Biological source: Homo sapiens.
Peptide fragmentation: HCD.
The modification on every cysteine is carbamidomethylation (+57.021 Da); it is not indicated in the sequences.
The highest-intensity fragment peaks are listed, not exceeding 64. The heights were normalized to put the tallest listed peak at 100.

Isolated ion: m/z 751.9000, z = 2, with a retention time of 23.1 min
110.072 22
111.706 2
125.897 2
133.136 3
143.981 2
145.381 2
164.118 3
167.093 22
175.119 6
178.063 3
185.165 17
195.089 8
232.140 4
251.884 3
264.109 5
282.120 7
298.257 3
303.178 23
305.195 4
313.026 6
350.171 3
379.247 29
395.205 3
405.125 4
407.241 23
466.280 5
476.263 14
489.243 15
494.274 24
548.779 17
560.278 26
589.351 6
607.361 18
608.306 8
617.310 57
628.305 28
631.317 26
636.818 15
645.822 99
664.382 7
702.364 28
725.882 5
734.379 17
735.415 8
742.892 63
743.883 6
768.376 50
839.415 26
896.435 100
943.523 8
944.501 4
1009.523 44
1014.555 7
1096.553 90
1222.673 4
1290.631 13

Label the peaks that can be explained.
  110.072 imm H
  167.093 internal GH-CO
  175.119 y1
  185.165 a2
  195.089 internal GH
  232.140 y2
  264.109 internal GHS-H2O
  282.120 internal GHS
  303.178 y3
  379.247 a4
  395.205 internal IGHS
  407.241 b4
  466.280 a5
  476.263 b5-H2O
  489.243 y5
  494.274 b5
  548.779 y12^2
  560.278 y6
  589.351 b6-H2O
  607.361 b6
  608.306 y13-H2O^2
  617.310 y13^2
  631.317 y7
  636.818 y14-H2O^2
  645.822 y14^2
  664.382 b7
  702.364 y15^2
  735.415 b8
  742.892 parent-H2O^2
  768.376 y8
  839.415 y9
  896.435 y10
  943.523 b10
  1009.523 y11
  1014.555 b11
  1096.553 y12
  1290.631 y14

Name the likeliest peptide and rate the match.
VIGHSLGAHAAGEAGR
Estimated confidence: 0.99

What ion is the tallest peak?
m/z 896.435: y10, the last 10 residues (GAHAAGEAGR), charge 1+.

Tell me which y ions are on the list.
y1, y2, y3, y5, y6, y7, y8, y9, y10, y11, y12, y13, y14 and y15.